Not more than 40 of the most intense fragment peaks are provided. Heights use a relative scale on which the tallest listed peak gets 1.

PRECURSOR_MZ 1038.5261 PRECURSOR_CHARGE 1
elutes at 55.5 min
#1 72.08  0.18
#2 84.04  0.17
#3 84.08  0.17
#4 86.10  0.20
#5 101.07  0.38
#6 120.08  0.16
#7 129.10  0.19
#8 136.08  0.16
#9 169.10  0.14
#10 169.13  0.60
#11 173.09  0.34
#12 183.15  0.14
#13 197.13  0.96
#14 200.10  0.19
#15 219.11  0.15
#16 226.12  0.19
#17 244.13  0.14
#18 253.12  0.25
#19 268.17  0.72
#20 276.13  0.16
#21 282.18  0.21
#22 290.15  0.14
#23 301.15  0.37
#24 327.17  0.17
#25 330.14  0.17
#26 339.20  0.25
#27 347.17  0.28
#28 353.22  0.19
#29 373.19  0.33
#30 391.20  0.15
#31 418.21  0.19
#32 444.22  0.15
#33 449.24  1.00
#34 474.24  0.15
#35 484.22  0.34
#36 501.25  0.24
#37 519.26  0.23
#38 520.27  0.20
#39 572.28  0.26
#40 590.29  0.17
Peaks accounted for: y(2) +AY (253.12), y(4) +PV (449.24), y(5) +A (520.27), b(2) +TA (173.09), b(3) +Q (301.15), b(5) +FA (519.26), b(6) +A (590.29), b(5)-H2O (501.25), b(6)-H2O (572.28), int(APV) (268.17), int(FAA) (290.15), int(AAPV) (339.20), int(AQF) (347.17), int(AQFA) (418.21), Imm-V (72.08), Imm-Q-NH3 (84.04), Imm-Q (101.07), Imm-F (120.08), Imm-Y (136.08)
Best hit: TAQFAAPVAY, 99%
Modifications: none | Monoisotopic mass: 1037.5182 Da | Explained intensity: 53% | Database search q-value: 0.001 | Protein's organism: Hermetia illucens

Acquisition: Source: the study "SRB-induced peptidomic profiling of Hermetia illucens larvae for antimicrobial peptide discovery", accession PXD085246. Derived from Hermetia illucens. Conditions of this sample: material: whole larvae; time: fifth-instar larvae, 24 h after challenge; treatment: untreated control; extract: 8 M urea lysate, ultrafiltration filtrate (peptides). The workflow contained no protease digestion step. These are HCD spectra acquired on Q Exactive HF-X.